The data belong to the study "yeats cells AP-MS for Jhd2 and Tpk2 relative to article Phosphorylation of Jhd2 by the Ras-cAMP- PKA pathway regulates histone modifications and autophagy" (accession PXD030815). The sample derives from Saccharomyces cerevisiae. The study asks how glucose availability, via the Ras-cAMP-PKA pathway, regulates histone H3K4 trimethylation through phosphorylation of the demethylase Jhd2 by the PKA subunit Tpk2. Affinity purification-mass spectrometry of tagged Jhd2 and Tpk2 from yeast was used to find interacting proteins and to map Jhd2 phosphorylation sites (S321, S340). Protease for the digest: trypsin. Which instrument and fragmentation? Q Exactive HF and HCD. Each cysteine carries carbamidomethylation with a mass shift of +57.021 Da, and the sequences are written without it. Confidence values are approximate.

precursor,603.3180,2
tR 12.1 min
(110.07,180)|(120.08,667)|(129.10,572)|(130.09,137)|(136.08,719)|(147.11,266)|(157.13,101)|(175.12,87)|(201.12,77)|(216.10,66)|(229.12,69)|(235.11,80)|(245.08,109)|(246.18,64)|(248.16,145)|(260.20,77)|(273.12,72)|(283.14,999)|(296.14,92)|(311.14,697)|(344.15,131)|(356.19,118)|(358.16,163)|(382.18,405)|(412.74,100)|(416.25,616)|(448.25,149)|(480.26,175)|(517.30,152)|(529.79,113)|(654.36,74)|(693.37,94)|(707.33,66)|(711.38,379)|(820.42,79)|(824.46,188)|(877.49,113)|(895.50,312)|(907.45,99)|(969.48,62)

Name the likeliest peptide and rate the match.
FYAIGHTPATK [99%]

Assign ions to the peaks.
  110.07 imm. H
  120.08 imm. F
  129.10 y1-H2O
  130.09 y1-NH3
  136.08 imm. Y
  147.11 y1
  235.11 YA internal
  248.16 y2
  283.14 a2
  296.14 GHT internal
  311.14 b2
  356.19 y7 2+
  382.18 b3
  412.74 y8 2+
  416.25 y4
  448.25 y9 2+
  517.30 y5
  529.79 y10 2+
  654.36 y6
  693.37 y7-H2O
  711.38 y7
  824.46 y8
  877.49 y9-H2O
  895.50 y9

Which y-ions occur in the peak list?
y1, y2, y4, y5, y6, y7, y8, y9 and y10.

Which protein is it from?
Thioredoxin reductase 1 (TRR1, P29509), residues 245 to 255.